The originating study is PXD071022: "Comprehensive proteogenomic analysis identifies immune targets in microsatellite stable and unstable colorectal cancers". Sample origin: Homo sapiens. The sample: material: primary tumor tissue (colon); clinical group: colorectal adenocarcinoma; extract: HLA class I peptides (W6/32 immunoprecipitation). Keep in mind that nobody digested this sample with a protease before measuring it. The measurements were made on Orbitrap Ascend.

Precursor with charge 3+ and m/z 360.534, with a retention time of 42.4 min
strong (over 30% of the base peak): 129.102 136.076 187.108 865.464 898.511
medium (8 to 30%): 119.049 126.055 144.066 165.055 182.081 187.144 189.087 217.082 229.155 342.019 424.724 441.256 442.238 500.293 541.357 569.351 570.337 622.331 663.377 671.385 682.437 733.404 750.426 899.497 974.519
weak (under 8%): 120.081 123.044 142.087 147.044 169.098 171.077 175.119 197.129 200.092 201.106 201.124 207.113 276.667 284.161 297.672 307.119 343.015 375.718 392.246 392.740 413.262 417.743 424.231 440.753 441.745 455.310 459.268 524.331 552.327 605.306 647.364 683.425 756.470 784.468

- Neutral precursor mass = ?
  1078.580 Da, where the mass equals 3 times (m/z − 1.00728).

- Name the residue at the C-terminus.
  Tyrosine, written Y.

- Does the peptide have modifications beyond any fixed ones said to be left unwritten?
  No reportable modification.

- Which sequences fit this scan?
  DTIKGRLNY
Match confidence: 0.99

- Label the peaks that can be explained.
  182.081 y(1)+
622.331 y(5)+
750.426 y(6)+
375.718 y(6)++
217.082 b(2)+
671.385 b(6)+
784.468 b(7)+
392.740 b(7)++
898.511 b(8)+
605.306 y(5)-NH3+
733.404 y(6)-NH3+
440.753 b(8)-H2O++
189.087 a(2)+
756.470 a(7)+
441.256 int(GRLN)
455.310 int(IKGR)
136.076 immonium Y